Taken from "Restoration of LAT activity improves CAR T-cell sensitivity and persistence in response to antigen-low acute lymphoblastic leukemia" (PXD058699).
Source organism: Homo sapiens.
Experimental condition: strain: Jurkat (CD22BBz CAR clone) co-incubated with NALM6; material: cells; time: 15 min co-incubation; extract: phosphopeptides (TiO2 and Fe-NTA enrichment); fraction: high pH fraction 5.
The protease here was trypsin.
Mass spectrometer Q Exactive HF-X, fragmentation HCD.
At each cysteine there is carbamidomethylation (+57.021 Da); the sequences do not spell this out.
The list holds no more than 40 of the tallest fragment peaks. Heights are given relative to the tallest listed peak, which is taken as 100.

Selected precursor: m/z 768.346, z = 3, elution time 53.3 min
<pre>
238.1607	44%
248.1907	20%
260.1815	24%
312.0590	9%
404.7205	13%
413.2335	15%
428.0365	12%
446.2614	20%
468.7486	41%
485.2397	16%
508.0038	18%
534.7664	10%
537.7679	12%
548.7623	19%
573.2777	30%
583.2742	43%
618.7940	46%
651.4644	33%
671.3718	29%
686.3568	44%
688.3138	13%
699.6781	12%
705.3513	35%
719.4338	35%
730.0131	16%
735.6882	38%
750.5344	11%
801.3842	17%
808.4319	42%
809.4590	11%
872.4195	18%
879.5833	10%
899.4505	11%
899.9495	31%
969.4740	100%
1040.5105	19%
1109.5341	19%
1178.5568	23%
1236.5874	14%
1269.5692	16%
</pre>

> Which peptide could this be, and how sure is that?
  R[Label:13C(6)]PWPQHQCS[Phospho]APADLGYDGR[Label:13C(6)] - 0.99

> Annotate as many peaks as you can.
238.1607 [y(2)]; 260.1815 [b(2)]; 404.7205 [b(6)++]; 446.2614 [b(3)]; 468.7486 [b(7)++]; 485.2397 [y(9)++]; 548.7623 [b(8)++]; 573.2777 [y(5)]; 583.2742 [b(9)-H3PO4++]; 618.7940 [b(10)-H3PO4++]; 671.3718 [b(5)]; 686.3568 [y(6)]; 735.6882 [p-H3PO4+++]; 801.3842 [y(7)]; 808.4319 [b(6)]; 872.4195 [y(8)]; 969.4740 [y(9)]; 1040.5105 [y(10)]; 1109.5341 [y(11)-H3PO4]; 1236.5874 [b(10)-H3PO4]; 1269.5692 [y(12)-H3PO4]

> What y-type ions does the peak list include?
y2, y5, y6, y7, y8, y9 and y10.